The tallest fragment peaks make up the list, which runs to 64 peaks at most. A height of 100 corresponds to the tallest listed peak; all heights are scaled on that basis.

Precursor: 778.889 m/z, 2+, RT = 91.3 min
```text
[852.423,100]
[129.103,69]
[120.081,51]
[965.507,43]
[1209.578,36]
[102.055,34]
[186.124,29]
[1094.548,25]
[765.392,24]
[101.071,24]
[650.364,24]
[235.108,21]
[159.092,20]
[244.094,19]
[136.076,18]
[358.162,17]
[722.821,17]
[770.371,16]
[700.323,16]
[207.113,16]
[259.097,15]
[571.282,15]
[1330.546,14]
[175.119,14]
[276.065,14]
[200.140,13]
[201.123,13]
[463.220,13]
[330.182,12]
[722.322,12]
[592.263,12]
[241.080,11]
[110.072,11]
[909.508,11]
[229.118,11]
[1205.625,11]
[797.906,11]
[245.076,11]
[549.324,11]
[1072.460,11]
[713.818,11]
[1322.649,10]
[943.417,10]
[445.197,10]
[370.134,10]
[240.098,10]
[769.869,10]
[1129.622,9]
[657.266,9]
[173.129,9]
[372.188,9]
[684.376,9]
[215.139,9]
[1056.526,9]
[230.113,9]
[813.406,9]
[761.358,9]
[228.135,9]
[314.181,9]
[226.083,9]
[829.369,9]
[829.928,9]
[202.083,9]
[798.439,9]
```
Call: FSLDEISDTGAFVR - secure
Mods: none
Calculated monoisotopic mass: 1555.7518 Da
Share of listed intensity explained: 48%
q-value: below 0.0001
Neutral mass: 1555.763 Da
Order not fixed by the main ion series: F1-S2, T9-V13
Assignments: 852.423 (y8), 120.081 (imm. F), 965.507 (y9), 1209.578 (y11), 102.055 (imm. E), 1094.548 (y10), 765.392 (y7), 650.364 (y6), 235.108 (b2), 358.162 (LDE internal), 770.371 (parent-NH3^2), 207.113 (a2), 175.119 (y1), 201.123 (SL internal), 463.220 (b4), 330.182 (b3-H2O), 592.263 (b5), 229.118 (LD internal), 245.076 (DE internal), 445.197 (SLDE internal), 173.129 (SL-CO internal), 230.113 (TGA internal)

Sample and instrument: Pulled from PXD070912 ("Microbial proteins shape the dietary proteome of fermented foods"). Digestion enzyme: trypsin. The instrument in this experiment was Orbitrap Exploris 480; ions were fragmented by HCD.